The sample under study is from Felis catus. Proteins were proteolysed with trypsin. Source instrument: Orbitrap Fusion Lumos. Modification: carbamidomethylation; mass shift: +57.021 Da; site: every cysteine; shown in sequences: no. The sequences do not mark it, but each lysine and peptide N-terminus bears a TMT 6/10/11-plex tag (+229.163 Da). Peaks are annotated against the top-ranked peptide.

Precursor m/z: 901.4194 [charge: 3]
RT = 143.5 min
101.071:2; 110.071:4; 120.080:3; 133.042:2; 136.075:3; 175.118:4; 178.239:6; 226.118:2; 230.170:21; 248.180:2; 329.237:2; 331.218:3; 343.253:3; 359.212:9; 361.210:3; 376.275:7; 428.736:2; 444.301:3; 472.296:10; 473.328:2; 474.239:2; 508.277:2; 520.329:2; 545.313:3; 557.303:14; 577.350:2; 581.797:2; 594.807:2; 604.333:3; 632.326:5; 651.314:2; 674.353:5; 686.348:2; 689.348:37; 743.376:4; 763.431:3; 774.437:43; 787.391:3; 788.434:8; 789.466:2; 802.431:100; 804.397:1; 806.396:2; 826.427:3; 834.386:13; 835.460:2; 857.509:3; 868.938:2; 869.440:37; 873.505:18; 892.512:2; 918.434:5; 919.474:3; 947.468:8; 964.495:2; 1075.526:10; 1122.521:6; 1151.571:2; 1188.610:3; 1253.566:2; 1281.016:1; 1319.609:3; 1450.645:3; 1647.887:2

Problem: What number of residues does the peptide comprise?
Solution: Peptide length = 22 residues.

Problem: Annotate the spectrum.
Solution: 101.071 (Imm-Q), 120.080 (Imm-F), 133.042 (Imm-C(cam)), 175.118 (y1), 230.170 (intact tag), 329.237 (b1), 545.313 (b3), 557.303 (y5), 674.353 (b4), 686.348 (y6), 787.391 (y7), 834.386 (b5), 918.434 (y8), 919.474 (a6), 947.468 (b6), 1075.526 (b7), 1122.521 (y10), 1188.610 (b8), 1253.566 (y11), 1450.645 (y14-CH4SO)

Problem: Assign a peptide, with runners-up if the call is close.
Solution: VTDECIQIM(ox)GGMGFMTEPGVER
Match confidence: 90%
Also possible: VTDECIQIMGGM(ox)GFMTEPGVER [5%]

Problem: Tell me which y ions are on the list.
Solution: y1, y5, y6, y7, y8, y10 and y11.

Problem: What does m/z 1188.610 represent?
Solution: mz=1188.610; ion=b8; description=the first 8 residues (VTDECIQI), charge 1+